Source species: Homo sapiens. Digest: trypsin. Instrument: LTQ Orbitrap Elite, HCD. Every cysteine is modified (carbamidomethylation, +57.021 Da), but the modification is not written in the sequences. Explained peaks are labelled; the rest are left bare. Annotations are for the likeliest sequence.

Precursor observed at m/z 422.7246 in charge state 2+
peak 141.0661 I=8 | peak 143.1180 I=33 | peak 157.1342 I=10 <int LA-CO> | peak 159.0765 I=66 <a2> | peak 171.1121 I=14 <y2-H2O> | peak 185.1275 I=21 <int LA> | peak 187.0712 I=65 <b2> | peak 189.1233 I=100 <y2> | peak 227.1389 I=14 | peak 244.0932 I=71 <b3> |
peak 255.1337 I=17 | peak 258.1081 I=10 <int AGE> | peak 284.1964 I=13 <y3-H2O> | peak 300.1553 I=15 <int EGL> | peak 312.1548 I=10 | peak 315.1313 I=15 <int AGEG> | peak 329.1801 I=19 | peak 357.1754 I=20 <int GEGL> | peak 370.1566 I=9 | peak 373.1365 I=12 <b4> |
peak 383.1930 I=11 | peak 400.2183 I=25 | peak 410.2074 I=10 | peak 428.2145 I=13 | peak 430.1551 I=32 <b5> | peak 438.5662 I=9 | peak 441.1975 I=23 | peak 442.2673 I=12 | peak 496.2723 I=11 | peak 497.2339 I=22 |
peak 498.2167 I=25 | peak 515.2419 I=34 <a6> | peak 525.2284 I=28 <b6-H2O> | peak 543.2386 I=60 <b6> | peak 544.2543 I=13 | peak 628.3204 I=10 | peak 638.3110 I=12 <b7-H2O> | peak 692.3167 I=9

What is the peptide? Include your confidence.
DAGEGLLAV (confident)